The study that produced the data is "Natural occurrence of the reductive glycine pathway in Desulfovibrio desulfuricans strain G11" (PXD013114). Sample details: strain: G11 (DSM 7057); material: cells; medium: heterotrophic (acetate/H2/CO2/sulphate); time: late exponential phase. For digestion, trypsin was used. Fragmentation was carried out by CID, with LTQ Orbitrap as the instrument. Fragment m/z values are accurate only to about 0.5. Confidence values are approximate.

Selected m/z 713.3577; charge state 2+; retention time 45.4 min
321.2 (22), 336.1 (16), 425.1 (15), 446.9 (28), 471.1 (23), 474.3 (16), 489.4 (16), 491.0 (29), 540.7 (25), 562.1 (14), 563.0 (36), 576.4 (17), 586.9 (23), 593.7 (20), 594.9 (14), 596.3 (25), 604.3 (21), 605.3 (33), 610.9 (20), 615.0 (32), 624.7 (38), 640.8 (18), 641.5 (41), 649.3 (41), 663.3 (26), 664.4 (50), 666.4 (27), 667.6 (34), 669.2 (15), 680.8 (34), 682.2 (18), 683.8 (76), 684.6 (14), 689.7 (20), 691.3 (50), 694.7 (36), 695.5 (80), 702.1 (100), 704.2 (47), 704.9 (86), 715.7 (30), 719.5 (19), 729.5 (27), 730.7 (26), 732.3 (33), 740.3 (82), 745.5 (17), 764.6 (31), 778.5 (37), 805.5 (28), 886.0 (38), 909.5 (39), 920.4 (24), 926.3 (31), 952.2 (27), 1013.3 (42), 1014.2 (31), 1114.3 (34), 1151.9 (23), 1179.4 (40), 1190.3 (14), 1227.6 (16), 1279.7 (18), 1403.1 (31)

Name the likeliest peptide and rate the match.
TPLTSWHEAQGAK
Match probability: 0.99
Next best: none found

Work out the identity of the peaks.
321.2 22 none
336.1 16 none
425.1 15 none
446.9 28 none
471.1 23 none
474.3 16 y5
489.4 16 none
491.0 29 none
540.7 25 none
562.1 14 none
563.0 36 none
576.4 17 b10++
586.9 23 none
593.7 20 none
594.9 14 none
596.3 25 none
604.3 21 none
605.3 33 none
610.9 20 none
615.0 32 none
624.7 38 none
640.8 18 none
641.5 41 none
649.3 41 none
663.3 26 none
664.4 50 none
666.4 27 none
667.6 34 none
669.2 15 none
680.8 34 none
682.2 18 none
683.8 76 none
684.6 14 none
689.7 20 none
691.3 50 none
694.7 36 none
695.5 80 none
702.1 100 none
704.2 47 precursor-H2O++
704.9 86 none
715.7 30 none
719.5 19 none
729.5 27 none
730.7 26 none
732.3 33 none
740.3 82 y7
745.5 17 none
764.6 31 none
778.5 37 none
805.5 28 none
886.0 38 none
909.5 39 none
920.4 24 none
926.3 31 y8
952.2 27 b8
1013.3 42 y9
1014.2 31 y9 isotope
1114.3 34 y10
1151.9 23 none
1179.4 40 none
1190.3 14 b11-H2O
1227.6 16 y11
1279.7 18 b12
1403.1 31 none

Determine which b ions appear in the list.
b8, b10 and b12.

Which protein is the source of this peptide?
aminomethyltransferase (gcvT, A0ABQ0E9A7), residues 6 to 18.

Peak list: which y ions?
y5, y7, y8, y9, y10 and y11.

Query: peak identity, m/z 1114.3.
The annotation at m/z 1114.3 is y10, which stands for the last 10 residues (TSWHEAQGAK), charge 1+.